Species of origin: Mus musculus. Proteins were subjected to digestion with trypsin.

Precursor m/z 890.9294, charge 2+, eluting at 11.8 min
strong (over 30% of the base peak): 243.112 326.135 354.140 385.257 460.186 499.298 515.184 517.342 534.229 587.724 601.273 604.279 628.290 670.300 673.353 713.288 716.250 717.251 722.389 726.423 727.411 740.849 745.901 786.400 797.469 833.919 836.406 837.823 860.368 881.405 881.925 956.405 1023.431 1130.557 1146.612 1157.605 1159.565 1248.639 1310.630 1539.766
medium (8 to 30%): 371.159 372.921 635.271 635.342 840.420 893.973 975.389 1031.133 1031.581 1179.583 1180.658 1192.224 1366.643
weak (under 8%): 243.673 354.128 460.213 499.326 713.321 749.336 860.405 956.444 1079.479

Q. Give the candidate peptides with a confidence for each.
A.
- [+57.0215]-GQQYTDSFAQVNPLR (highly likely, 90%)

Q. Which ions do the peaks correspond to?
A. b2 = 243.112, b3-NH3 = 354.140, y3 = 385.257, y4 = 499.298, b4 = 534.229, b5 = 635.271, y6 = 726.423, y7 = 797.469, y14 2+ = 833.919, p-H2O 2+ = 881.925, y9 = 1031.581, y10 = 1146.612

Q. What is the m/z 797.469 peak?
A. Ion: y7. m/z: 797.469. Corresponds to the last 7 residues (AQVNPLR), charge 1+.

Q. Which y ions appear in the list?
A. y3, y4, y6, y7, y9, y10 and y14.

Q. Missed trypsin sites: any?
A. Count: 0.

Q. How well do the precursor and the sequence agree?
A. Calculation gives m/z 890.9343, hence an error of -5.5 ppm.